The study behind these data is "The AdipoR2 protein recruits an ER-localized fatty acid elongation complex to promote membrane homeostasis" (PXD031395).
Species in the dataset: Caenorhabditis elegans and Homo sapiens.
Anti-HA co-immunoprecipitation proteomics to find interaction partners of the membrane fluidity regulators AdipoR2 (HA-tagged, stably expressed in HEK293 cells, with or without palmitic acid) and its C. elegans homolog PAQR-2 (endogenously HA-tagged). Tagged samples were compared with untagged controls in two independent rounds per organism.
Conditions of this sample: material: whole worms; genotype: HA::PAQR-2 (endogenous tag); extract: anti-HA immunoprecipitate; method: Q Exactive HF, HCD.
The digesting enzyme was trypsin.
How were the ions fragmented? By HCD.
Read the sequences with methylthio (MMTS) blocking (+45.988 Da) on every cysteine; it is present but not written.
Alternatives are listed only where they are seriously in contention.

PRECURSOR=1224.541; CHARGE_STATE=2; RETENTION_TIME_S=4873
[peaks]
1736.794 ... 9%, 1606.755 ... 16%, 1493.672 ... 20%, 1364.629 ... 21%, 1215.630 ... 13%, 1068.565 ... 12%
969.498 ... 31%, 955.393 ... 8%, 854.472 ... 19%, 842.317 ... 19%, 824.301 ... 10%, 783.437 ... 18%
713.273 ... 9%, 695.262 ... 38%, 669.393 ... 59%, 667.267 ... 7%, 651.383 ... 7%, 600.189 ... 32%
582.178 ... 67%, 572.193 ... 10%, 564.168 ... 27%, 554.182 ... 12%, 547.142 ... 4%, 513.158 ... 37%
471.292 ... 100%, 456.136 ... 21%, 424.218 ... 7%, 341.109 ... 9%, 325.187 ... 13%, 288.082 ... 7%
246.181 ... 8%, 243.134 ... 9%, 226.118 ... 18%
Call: [Gln->pyro-Glu]-QNDDGSLELECFVDANPTPQVK (confident)
Elemental formula: C103H158N26O39S2
Calculated mass: 2447.0621 Da
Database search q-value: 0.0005
Neutral mass: 2447.067 Da
Assignments:
y2 246.18
y4 471.29
y6 669.39
y7 783.44
y8 854.47
y9 969.50
y10 1068.57
y11 1215.63
y12 1364.63
y13 1493.67
y14 1606.76
b3 341.11
b4 456.14
b5 513.16
b6 600.19
b7 713.27
b8 842.32
b9 955.39
y6-H2O 651.38
b6-H2O 582.18
b7-H2O 695.26
b8-H2O 824.30
a6 572.19
int. PQ 226.12
int. LE 243.13
int. DDG 288.08
int. PQV 325.19
int. PTPQ 424.22